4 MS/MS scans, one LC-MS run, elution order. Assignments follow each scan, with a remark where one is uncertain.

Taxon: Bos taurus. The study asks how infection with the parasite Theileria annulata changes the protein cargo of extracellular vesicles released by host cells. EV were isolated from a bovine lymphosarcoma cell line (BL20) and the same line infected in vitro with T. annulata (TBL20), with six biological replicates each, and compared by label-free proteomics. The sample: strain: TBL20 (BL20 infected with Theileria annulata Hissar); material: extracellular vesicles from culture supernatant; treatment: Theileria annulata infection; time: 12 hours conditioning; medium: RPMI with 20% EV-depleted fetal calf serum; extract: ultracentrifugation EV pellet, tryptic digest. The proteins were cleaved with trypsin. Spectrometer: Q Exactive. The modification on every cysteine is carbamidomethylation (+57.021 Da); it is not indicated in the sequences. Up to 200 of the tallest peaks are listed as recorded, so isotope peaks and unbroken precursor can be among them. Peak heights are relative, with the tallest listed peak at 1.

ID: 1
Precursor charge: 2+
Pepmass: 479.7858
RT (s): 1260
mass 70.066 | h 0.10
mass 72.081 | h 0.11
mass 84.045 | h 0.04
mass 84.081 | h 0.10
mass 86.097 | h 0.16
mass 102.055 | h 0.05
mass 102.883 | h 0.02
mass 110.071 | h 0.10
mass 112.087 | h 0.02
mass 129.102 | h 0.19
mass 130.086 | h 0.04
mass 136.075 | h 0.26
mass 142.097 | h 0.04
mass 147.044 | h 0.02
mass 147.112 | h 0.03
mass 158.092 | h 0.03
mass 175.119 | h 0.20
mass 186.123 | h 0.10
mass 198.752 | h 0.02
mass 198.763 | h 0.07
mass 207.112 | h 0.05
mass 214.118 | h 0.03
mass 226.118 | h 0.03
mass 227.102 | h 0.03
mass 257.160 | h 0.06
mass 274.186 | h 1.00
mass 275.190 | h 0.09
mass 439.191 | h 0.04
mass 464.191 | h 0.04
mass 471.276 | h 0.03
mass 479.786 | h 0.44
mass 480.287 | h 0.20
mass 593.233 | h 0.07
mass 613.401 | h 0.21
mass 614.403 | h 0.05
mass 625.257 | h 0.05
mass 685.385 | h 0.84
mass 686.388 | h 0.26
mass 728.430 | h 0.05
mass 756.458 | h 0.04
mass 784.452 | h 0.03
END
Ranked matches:
- KAKVEEVR 0.35
- KAGIESVVR 0.25
Measured neutral mass: 957.557 Da
What each peak is for the leading candidate:
274.186	y2
685.385	b6
479.786	precursor 2+
686.388	b6 M+1
175.119	y1
480.287	precursor 2+ M+1
72.081	imm(V)
84.081	imm(K-NH3)
275.190	y2 M+1
257.160	y2-NH3
102.055	imm(E)
84.045	imm(E-H2O)
756.458	a7
158.092	y1-NH3
471.276	precursor-NH3 2+
784.452	b7
112.087	imm(R-NH3)

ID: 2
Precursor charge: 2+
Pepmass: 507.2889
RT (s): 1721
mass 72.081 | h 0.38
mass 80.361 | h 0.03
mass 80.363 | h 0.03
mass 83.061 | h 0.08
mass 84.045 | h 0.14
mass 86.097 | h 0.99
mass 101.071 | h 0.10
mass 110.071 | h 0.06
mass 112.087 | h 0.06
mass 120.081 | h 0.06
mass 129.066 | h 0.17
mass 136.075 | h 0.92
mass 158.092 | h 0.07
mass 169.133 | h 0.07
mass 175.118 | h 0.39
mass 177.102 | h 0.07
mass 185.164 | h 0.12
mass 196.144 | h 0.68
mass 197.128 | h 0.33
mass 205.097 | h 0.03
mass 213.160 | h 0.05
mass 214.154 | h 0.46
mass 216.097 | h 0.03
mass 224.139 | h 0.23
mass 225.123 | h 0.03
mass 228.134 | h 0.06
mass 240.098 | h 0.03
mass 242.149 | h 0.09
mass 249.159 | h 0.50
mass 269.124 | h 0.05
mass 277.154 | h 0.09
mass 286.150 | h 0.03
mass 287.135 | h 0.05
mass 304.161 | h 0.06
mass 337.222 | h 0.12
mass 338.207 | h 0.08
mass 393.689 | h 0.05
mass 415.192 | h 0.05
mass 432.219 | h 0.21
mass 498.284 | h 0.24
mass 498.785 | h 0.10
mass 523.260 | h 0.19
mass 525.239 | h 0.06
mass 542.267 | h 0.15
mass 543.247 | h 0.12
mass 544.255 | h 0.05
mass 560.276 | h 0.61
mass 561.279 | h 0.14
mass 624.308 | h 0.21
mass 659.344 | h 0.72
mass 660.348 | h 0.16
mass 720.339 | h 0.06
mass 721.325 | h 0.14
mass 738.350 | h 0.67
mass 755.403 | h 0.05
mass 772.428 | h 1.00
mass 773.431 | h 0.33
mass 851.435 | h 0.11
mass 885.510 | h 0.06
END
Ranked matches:
- QILVQQER 0.99
Molecular formula: C43H76N14O14
Measured neutral mass: 1012.563 Da
What each peak is:
772.428	y6
86.097	imm(L/I)
659.344	y5
560.276	y4
214.154	a2
175.118	y1
72.081	imm(V)
773.431	y6 M+1
498.284	precursor-H2O 2+
224.139	b2-H2O
432.219	y3
660.348	y5 M+1
542.267	y4-H2O
84.045	imm(E-H2O)
561.279	y4 M+1
185.164	internal LV-CO
337.222	b3-H2O
543.247	y4-NH3
101.071	a1
498.785	precursor-H2O 2+ M+1
242.149	b2
338.207	b3-NH3
158.092	y1-NH3
885.510	y7
304.161	y2
228.134	internal VQ
112.087	imm(R-NH3)
213.160	internal LV
544.255	y4-NH3 M+1
415.192	y3-NH3
287.135	y2-NH3
755.403	y6-NH3
225.123	b2-NH3
286.150	y2-H2O

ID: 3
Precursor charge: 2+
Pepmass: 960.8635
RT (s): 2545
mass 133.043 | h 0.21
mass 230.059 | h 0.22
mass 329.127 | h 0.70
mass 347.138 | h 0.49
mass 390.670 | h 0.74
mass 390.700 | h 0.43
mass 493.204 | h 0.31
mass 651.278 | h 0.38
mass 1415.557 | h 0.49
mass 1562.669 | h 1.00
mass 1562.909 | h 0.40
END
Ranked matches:
- CSVCPDYDLCSACEGK 0.60
Measured neutral mass: 1919.712 Da
What each peak is:
329.127	b3-H2O
347.138	b3
651.278	y6
493.204	y4
230.059	b2-H2O
133.043	a1

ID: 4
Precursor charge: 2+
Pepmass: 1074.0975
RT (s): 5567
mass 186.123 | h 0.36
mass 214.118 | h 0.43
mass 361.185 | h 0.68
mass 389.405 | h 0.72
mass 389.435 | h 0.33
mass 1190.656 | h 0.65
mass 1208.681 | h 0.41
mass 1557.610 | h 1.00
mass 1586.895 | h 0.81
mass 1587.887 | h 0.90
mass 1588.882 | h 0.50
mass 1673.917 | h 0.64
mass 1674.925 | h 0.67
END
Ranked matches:
- NVFISPVSISTALAMLSLGAR 0.90
Molecular formula: C96H163N25O28S
Measured neutral mass: 2146.180 Da
What each peak is:
1587.887	y16 M+1
1586.895	y16
361.185	b3
1674.925	y17 M+1
1190.656	y12
1673.917	y17
1588.882	y16 M+2
214.118	b2
186.123	a2